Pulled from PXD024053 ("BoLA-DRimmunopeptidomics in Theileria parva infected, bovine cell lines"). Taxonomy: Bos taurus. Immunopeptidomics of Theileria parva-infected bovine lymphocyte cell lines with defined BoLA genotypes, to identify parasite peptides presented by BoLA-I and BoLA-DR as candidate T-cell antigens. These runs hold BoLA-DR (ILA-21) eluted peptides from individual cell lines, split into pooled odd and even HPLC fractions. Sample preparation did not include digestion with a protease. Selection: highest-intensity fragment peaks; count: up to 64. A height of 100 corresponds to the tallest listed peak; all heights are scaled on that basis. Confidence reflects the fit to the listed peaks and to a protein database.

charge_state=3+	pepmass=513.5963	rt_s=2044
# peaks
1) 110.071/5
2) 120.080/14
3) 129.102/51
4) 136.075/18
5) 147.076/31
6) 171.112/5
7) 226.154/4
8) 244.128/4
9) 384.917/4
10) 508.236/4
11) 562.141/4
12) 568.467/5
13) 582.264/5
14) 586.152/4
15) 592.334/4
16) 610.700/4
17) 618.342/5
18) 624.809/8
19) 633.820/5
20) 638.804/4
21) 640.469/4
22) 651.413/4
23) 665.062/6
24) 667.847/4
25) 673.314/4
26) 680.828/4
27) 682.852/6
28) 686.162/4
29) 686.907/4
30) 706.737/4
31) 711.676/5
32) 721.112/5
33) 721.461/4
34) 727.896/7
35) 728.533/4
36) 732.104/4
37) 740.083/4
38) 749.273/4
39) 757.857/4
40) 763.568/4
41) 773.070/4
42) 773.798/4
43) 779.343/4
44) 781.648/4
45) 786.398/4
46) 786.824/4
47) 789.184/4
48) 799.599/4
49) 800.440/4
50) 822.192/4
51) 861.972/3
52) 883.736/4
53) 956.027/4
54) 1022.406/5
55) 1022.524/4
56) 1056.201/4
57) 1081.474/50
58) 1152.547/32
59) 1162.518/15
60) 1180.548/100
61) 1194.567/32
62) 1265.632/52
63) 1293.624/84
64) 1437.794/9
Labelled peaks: 136.075 = immonium Y | 147.076 = y2 | 171.112 = VA internal | 244.128 = b2 | 508.236 = b4 | 582.264 = b10-NH3^2 | 638.804 = b11-NH3^2 | 1081.474 = b9 | 1152.547 = a10 | 1180.548 = b10 | 1265.632 = a11 | 1293.624 = b11
What it could be:
#1 KDTYKQDSDVLVAG: 90%
Elemental formula: C66H107N17O25 | Calculated monoisotopic mass: 1537.7624 Da | Cleavages seen: 6 of 13 | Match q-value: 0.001 | Source protein: Reticulon (RTN4, F1N405) | Position in protein: 405-418 | Organism: Bos taurus